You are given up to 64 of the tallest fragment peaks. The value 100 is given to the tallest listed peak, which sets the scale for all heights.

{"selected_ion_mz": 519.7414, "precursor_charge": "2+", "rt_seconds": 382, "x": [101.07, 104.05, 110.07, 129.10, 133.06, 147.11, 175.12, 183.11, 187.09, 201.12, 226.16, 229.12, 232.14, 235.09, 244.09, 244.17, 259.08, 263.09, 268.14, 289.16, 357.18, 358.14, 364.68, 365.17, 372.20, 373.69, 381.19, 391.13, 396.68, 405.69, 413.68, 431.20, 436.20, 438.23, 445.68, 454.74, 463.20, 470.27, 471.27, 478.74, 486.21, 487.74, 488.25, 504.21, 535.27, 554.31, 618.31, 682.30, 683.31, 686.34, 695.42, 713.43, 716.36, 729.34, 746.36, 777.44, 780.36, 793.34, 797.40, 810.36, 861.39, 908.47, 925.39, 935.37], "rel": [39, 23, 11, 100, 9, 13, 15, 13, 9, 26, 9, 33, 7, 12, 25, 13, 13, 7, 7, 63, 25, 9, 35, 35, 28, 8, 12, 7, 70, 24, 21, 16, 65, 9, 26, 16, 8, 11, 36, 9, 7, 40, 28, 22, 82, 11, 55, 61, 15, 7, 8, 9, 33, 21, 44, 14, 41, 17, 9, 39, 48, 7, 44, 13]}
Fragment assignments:
175.12	y(1) +R
232.14	y(2) +G
289.16	y(3) +G
436.20	y(4) +M[+15.9949]
535.27	y(5) +V
268.14	y(5)(2+)
682.30	y(6) +M[+15.9949]
810.36	y(7) +Q
405.69	y(7)(2+)
925.39	y(8) +D
463.20	y(8)(2+)
229.12	b(2) +LD
357.18	b(3) +Q
504.21	b(4) +M[+15.9949]
372.20	y(4)-CH4SO
471.27	y(5)-CH4SO
618.31	y(6)-CH4SO
746.36	y(7)-CH4SO
793.34	y(7)-NH3
373.69	y(7)-CH4SO(2+)
861.39	y(8)-CH4SO
431.20	y(8)-CH4SO(2+)
486.21	b(4)-H2O
201.12	a(2)
487.74	precursor-CH4SO(2+)
101.07	imm. Q
104.05	imm. M
Best candidate: LDQM[+15.9949]VM[+15.9949]GGR - 99%
Modified residues: oxidation on M4 and oxidation on M6; Error: +4.7 ppm; Intensity explained: 55%; Backbone bonds with an ion: 8 of 8; Protein: Acetolactate synthase (DEACI_2360, A0A8S0VX83); Taxon: Acididesulfobacillus acetoxydans; Observed mass: 1037.468 Da; Residues the ladder does not order: none

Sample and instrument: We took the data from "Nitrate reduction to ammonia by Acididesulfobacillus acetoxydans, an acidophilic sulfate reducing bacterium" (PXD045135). organism=Acididesulfobacillus acetoxydans. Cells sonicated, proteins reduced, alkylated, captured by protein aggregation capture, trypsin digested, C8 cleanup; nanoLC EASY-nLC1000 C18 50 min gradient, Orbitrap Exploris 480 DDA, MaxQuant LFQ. Recorded for this sample: strain: DSM 29876; material: cells; medium: anoxic basal medium with glycerol and yeast extract; time: mid-exponential phase; treatment: sulfate as electron acceptor (20 mM sulfate). Protease used: trypsin. The mass spectrometer used was Orbitrap Exploris 480, with HCD as the fragmentation method.